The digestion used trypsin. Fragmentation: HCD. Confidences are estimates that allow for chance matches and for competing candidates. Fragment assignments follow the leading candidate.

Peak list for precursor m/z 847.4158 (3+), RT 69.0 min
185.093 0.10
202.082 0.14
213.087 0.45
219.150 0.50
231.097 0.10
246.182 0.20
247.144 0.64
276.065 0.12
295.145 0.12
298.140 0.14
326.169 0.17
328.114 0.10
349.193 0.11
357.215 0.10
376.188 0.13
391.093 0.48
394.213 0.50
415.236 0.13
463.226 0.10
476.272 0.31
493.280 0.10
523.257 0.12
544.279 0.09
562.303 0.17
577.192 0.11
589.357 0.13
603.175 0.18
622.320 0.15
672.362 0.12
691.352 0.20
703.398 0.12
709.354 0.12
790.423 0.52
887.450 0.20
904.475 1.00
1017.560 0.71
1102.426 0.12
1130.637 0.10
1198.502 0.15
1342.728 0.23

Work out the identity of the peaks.
246.182: y(2) +VK, 476.272: y(4) +TE, 589.357: y(5) +I, 703.398: y(6) +N, 790.423: y(7) +S, 904.475: y(8) +N, 1017.560: y(9) +I, 1130.637: y(10) +I, 1342.728: y(12) +PD, 247.144: b(2) +VF, 394.213: b(3) +F, 493.280: b(4) +V, 622.320: b(5) +E, 709.354: b(6) +S, 1198.502: b(10), 357.215: y(3)-18, 887.450: y(8)-17, 691.352: b(6)-18, 219.150: a(2), 185.093: internal DP-28, 202.082: internal NS, 213.087: internal DP, 231.097: internal TE, 276.065: internal C(+57.02)D, 295.145: internal FF, 326.169: internal PDI, 328.114: internal DDP, 376.188: internal FVE, 391.093: internal C(+57.02)DD, 523.257: internal FFVE

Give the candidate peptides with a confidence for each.
VFFVESVC(+57.02)DDPDIINSNITEVK - 99%

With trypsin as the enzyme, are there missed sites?
No, none.

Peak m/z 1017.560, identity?
The signal at m/z 1017.560 is annotated y(9): the last 9 residues (INSNITEVK), charge 1+.